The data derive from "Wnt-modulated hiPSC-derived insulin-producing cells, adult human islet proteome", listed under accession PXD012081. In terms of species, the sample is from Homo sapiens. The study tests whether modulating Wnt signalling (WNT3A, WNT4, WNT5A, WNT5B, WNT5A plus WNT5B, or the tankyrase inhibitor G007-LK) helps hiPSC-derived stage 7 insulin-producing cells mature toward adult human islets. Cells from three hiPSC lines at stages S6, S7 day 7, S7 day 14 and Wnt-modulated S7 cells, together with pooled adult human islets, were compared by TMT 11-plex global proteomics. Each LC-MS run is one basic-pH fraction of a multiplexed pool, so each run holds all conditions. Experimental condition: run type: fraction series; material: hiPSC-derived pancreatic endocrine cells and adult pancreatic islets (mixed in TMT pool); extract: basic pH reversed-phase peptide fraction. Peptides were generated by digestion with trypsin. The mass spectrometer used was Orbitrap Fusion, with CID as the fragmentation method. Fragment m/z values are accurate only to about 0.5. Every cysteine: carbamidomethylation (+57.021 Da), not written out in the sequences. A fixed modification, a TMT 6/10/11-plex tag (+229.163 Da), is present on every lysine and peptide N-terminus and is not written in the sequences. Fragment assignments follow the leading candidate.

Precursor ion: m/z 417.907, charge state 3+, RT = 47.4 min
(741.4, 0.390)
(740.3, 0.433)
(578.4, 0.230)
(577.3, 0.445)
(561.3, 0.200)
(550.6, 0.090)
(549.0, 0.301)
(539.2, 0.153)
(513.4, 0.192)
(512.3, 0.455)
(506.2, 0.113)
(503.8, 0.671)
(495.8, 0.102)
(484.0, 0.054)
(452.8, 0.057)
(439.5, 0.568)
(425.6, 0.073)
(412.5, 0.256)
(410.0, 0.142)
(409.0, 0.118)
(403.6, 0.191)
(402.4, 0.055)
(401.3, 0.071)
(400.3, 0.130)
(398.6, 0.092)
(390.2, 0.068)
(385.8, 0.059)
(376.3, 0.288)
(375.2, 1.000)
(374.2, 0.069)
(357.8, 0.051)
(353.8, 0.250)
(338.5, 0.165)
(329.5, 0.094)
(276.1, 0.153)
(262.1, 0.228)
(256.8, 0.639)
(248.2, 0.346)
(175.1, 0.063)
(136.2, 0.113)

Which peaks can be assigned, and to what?
y1 175.1
y2 262.1
y3 375.2
y4 512.3
y4^2 256.8
y5^2 338.5
y6^2 374.2
b2 506.2
b3 577.3
b4 740.3
b5^2 439.5
b6^2 495.8
b7^2 539.2
y3 13C 376.3
y4 13C 513.4

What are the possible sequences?
LYAYHLSR
Certainty: confident, 99%

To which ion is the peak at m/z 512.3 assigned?
The ion observed at m/z 512.3 is y4. It represents the last 4 residues (HLSR), charge 1+.